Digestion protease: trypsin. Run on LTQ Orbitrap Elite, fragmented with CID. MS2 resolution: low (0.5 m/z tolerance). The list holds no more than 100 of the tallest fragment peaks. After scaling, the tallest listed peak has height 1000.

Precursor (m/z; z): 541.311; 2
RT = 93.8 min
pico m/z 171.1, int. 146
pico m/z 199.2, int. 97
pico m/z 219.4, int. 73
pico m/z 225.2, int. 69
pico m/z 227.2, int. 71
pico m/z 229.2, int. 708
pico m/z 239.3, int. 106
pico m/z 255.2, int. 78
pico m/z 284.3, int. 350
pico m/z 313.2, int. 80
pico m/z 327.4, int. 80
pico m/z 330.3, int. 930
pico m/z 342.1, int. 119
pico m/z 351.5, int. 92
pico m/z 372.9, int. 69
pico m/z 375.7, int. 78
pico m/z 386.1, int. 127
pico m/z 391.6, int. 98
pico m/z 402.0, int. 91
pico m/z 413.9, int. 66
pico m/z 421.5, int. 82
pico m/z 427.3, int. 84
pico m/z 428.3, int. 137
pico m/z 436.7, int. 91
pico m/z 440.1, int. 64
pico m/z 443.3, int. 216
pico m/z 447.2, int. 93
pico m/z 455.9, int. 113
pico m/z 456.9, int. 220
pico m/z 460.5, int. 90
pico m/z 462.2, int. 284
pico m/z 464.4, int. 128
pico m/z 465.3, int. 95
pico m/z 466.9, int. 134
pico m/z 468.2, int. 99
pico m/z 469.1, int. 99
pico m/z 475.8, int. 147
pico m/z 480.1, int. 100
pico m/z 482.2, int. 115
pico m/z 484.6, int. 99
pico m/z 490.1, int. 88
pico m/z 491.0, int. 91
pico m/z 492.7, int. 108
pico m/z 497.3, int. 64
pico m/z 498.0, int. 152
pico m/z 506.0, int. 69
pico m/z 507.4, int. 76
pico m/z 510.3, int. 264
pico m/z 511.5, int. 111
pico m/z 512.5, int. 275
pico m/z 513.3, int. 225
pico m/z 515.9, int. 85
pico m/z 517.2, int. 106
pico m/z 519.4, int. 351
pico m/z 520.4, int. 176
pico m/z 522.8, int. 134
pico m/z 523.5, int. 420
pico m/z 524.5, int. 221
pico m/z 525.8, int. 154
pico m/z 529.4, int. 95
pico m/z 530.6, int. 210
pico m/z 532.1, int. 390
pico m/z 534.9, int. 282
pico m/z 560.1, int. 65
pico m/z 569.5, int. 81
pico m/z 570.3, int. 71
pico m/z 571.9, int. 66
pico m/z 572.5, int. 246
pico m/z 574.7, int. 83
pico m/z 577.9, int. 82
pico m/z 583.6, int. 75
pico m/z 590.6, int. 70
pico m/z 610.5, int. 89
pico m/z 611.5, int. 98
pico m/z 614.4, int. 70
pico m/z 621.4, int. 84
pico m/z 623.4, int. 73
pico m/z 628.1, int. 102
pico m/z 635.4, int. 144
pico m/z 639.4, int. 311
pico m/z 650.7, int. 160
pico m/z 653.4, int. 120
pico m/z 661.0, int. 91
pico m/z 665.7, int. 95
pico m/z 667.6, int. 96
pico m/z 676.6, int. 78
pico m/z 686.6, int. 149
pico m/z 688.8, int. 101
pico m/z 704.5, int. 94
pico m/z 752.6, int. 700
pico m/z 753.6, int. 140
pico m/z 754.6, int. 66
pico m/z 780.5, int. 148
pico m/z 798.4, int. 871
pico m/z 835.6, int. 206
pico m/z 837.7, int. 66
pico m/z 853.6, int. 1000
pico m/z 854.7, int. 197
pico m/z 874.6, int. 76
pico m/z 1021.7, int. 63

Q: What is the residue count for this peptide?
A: The peptide has 10 residues.

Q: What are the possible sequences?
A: GLLPEELTPL (99%)

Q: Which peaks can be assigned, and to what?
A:
171.1	b2
229.2	y2
284.3	b3
330.3	y3
443.3	y4
510.3	b5
511.5	b5 isotope
532.1	precursor-H2O 2+
572.5	y5
621.4	b6-H2O
639.4	b6
752.6	b7
753.6	b7 isotope
798.4	y7
835.6	b8-H2O
853.6	b8
854.7	b8 isotope

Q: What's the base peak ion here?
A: You are looking at b8 at m/z 853.6, which corresponds to the first 8 residues (GLLPEELT), charge 1+.

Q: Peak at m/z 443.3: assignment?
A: The ion y4 accounts for m/z 443.3: the last 4 residues (LTPL), charge 1+.

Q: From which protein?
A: Electron transfer flavoprotein subunit alpha, mitochondrial (ETFA, P13804), residues 86 to 95.

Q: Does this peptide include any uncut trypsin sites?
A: There are none.